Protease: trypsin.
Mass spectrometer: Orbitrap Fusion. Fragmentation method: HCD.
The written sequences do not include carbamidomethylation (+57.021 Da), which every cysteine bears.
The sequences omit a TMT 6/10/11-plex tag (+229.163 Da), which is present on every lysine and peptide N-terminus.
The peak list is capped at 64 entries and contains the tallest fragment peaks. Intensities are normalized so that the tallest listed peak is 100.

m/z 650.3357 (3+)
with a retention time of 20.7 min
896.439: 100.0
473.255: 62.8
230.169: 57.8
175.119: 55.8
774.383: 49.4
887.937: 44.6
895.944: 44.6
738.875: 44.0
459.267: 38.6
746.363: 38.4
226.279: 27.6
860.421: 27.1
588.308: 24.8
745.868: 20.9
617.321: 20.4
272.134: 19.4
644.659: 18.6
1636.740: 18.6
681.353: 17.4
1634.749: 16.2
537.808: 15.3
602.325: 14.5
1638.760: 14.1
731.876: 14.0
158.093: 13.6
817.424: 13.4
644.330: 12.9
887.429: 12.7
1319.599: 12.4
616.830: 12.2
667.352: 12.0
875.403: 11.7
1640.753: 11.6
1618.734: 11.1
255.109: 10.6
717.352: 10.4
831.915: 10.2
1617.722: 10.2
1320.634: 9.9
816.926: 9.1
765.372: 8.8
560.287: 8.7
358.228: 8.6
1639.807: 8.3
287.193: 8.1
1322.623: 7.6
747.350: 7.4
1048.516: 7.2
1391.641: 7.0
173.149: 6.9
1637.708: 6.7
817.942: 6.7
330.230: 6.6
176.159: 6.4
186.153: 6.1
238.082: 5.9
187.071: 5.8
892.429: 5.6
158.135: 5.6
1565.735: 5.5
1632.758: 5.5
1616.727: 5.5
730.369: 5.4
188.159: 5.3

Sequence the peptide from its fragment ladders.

Taking the precursor at m/z 650.3357 with its charge of 3+, we get a neutral mass of 1947.985 Da.

y series read C-terminus first; origin at water plus a proton (19.018):
y1 175.119: +156.101 = R
y? 459.267: +284.148 = a gap, perhaps Q + R
y? 588.308: +129.041 = E
y? 717.352: +129.044 = E
Last y -> MH+ (whole peptide): 1231.64 = a stretch of undetermined residues

b ions read from the N-terminal end; the starting point is a proton (1.007):
b1 287.193: +286.186 = G with the terminal +229.16
b2 358.228: +71.035 = A
b3 473.255: +115.027 = D
b4 560.287: +87.032 = S
b5 617.321: +57.034 = G
b6 746.363: +129.042 = E
b7 875.403: +129.040 = E

From b 875.403, y 717.352 and the neutral mass: 357.24 = K(+229.16)

Together the steps give GADSGEEKEE(284.148 Da)R, with each open stretch written as its mass.

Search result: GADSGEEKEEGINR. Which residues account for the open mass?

GIN weighs 284.148, for the gap of 284.148.
Calculated mass 1947.990 Da; observed 1947.985 Da.

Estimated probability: 99%
Fragment annotation: 473.26 b3+ | 230.17 cleaved tag | 175.12 y1+ | 774.38 b11++ | 887.94 b13++ | 738.88 y11++ | 459.27 y4+ | 746.36 b6+ | 588.31 y5+ | 745.87 b10++ | 617.32 b5+ | 272.13 y2-NH3+ | 644.66 precursor-NH3+++ | 681.35 b9++ | 537.81 y7++ | 602.33 y8++ | 158.09 y1-NH3+ | 644.33 precursor-H2O+++ | 616.83 b8++ | 875.40 b7+ | 717.35 y6+ | 831.92 y13++ | 765.37 b11-H2O++ | 560.29 b4+ | 358.23 b2+ | 287.19 b1+ | 330.23 a2+ | 187.07 int. AD | 730.37 y11-NH3++